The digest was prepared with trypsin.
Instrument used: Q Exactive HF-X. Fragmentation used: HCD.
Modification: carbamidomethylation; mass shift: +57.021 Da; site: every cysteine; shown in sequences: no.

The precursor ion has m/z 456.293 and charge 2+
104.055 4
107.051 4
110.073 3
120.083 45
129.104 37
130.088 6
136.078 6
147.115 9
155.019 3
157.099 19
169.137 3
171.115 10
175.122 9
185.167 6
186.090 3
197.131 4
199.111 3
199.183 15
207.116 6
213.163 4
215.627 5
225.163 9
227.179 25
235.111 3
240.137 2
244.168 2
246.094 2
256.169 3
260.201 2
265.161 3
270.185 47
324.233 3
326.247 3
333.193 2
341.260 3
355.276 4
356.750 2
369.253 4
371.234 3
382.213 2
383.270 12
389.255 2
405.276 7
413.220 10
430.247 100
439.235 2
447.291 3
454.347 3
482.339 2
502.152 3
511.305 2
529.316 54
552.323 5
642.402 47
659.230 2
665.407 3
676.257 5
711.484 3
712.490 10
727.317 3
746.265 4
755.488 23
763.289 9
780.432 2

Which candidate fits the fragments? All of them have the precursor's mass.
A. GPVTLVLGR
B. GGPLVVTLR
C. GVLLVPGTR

Option C.

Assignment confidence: 99%
Ion assignments: {"y(1)": 175.12, "y(3)": 333.19, "y(4)": 430.25, "y(4)++": 215.63, "y(5)": 529.32, "y(5)++": 265.16, "y(6)": 642.40, "y(7)": 755.49, "b(2)": 157.10, "b(3)": 270.19, "b(4)": 383.27, "b(5)": 482.34, "y(4)-NH3": 413.22, "y(4)-NH3++": 207.12, "y(5)-H2O": 511.31, "a(2)": 129.10, "a(4)": 355.28, "a(5)": 454.35, "p-H2O++": 447.29, "int. VP-CO": 169.14, "int. VL-CO": 185.17, "int. VP": 197.13, "int. LL-CO": 199.18, "int. VL": 213.16, "int. LL": 227.18, "int. VLL": 326.25}